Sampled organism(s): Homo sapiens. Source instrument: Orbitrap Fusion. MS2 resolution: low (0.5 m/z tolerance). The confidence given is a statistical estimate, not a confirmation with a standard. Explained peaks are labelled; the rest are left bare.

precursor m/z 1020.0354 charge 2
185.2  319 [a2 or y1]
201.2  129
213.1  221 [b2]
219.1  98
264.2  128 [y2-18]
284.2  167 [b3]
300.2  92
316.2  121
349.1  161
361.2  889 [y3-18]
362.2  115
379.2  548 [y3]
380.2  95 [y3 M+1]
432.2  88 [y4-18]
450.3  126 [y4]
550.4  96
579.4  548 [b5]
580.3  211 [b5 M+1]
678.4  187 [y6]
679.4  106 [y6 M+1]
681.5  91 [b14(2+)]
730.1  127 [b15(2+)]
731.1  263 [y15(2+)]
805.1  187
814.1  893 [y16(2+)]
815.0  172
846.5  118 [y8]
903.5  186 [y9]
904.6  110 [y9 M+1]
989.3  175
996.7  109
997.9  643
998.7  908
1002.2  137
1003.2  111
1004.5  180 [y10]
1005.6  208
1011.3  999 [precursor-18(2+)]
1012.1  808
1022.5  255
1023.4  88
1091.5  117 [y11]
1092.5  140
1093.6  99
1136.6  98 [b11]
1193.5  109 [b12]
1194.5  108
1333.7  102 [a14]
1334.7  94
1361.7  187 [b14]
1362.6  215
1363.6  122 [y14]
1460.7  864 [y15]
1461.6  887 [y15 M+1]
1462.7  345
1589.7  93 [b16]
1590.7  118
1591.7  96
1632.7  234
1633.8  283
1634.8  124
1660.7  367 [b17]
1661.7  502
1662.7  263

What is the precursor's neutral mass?
Neutral mass = 2 × (m/z − 1.00728) = 2038.056 Da.

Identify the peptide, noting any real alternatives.
IVAER[Label:13C(6)15N(4)]PGTNSTGPAPMAPPR[Label:13C(6)15N(4)]
Probability correct: 99%
Close rivals: n/a

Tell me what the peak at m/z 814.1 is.
m/z 814.1, ion y16(2+), the last 16 residues (RPGTNSTGPAPMAPPR), charge 2+.

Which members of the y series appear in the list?
y3, y4, y6, y8, y9, y10, y11, y14, y15 and y16.

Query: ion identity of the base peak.
m/z 1011.3 is identified as precursor-18(2+), representing the whole peptide after loss of water.

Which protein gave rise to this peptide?
Transcription intermediary factor 1-beta (TRIM28, Q13263), residues 408 to 427.